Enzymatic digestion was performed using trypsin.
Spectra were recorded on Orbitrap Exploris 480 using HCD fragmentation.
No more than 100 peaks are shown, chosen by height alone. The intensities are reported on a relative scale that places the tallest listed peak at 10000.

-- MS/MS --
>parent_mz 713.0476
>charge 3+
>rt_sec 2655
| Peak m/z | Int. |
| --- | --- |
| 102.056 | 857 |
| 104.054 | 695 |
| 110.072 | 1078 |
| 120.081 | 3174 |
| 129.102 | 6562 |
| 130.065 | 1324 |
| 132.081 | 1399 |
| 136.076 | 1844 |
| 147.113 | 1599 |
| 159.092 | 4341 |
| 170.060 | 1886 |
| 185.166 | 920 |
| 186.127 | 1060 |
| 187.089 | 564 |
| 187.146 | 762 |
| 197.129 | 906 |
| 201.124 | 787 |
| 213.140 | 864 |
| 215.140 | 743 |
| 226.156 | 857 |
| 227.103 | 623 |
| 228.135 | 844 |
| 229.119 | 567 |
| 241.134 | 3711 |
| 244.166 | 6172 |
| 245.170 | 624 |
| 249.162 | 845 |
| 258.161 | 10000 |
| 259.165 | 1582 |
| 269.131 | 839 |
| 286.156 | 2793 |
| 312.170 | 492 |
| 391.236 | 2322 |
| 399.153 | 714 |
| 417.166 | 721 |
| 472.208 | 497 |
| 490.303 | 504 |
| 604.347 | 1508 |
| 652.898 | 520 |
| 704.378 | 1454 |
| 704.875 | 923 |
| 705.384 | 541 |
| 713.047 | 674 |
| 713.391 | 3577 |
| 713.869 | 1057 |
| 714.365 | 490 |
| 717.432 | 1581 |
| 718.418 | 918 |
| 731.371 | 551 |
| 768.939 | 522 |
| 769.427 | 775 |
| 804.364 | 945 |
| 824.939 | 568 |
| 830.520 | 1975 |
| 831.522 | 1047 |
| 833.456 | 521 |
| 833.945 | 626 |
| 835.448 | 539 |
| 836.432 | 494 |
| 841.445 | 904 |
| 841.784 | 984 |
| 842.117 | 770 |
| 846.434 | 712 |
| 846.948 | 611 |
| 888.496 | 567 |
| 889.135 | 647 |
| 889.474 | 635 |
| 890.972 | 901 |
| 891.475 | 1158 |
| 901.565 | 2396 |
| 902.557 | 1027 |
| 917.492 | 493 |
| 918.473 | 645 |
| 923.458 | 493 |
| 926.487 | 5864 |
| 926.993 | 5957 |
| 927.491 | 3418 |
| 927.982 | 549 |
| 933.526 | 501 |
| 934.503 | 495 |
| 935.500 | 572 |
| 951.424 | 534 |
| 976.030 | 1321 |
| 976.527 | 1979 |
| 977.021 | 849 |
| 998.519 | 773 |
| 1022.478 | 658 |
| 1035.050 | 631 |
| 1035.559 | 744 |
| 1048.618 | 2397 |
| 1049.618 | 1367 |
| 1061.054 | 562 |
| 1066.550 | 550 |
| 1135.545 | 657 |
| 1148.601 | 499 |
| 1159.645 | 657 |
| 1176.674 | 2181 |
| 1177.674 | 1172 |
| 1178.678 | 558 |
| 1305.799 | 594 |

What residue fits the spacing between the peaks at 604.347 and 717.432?
The observed gap, 113.085, agrees with the residue mass of leucine or isoleucine (L/I), 113.084.

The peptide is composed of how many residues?
The peptide has 18 residues.

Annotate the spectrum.
y1 147.113, y2 244.166, y3 391.236, y4 490.303, y5 604.347, y6 717.432, y7 830.520, y8 901.565, y9 1048.618, y10 1176.674, y11^2 652.898, y12^2 718.418, y13^2 768.939, y14^2 833.456, y15^2 890.972, y16^2 926.487, y17^2 976.030, b2 286.156, y1-H2O 129.102, y2-H2O 226.156, y10-NH3 1159.645, y14-NH3^2 824.939, y16-H2O^2 917.492, a2 258.161, p^3 713.047, int(LN) 228.135, int(ADET) 417.166, E immonium 102.056, M immonium 104.054, F immonium 120.081, W immonium 159.092, y2 isotope 245.170, a2 isotope 259.165, y7 isotope 831.522, y15^2 isotope 891.475, y16^2 isotope 926.993, y16^2 2nd isotope 927.491, y17^2 isotope 976.527, y17^2 2nd isotope 977.021, y9 isotope 1049.618, y10 isotope 1177.674, y10 2nd isotope 1178.678

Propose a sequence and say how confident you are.
1) WVADETMKQFALLNVFPK, very strong

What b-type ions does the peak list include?
b2.

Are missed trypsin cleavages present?
The count is 1, after K8.

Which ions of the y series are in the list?
y1, y2, y3, y4, y5, y6, y7, y8, y9, y10, y11, y12, y13, y14, y15, y16 and y17.

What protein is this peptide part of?
Anaerobic Ribonucleoside-triphosphate reductase (nrdD, Q6M0P2, Methanococcus maripaludis), residues 202 to 219.